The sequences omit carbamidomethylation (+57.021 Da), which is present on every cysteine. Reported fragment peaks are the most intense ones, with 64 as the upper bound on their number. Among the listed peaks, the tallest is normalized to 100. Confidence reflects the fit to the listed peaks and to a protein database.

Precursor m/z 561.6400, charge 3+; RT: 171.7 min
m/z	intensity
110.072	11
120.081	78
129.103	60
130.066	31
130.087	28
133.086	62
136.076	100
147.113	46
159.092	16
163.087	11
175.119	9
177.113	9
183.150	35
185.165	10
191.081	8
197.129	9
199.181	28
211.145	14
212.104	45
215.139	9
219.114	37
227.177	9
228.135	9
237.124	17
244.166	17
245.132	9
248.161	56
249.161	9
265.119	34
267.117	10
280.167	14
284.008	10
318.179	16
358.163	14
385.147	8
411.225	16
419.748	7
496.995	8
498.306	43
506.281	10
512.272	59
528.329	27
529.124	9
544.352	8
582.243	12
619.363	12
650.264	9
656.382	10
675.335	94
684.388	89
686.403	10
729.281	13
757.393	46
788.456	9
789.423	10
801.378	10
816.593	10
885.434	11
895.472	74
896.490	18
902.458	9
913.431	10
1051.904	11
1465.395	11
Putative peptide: LIRDWPNIYTYTK
Match probability: 0.90
Modifications: none; Precursor mass error: +9.1 ppm; Protein match: Fatty acyl-CoA reductase 2 (FAR2, Q96K12); Position in protein: 196-208; Measured neutral mass: 1681.898 Da
What each peak is: 129.103 -> y1-H2O; 130.087 -> y1-NH3; 136.076 -> immonium Y; 147.113 -> y1; 159.092 -> immonium W; 199.181 -> a2; 212.104 -> internal-PN; 227.177 -> b2; 228.135 -> internal-NI; 237.124 -> internal-YT-CO; 248.161 -> y2; 265.119 -> internal-YT; 411.225 -> y3; 498.306 -> b4; 512.272 -> y4; 675.335 -> y5; 684.388 -> b5; 885.434 -> y7-NH3; 895.472 -> b7; 902.458 -> y7

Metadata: Biological source: Homo sapiens. Conditions of this sample: strain: HEK293T; material: cells; method: Q Exactive, data-dependent MS/MS. Enzyme used for proteolysis: trypsin. Peptides were fragmented with HCD.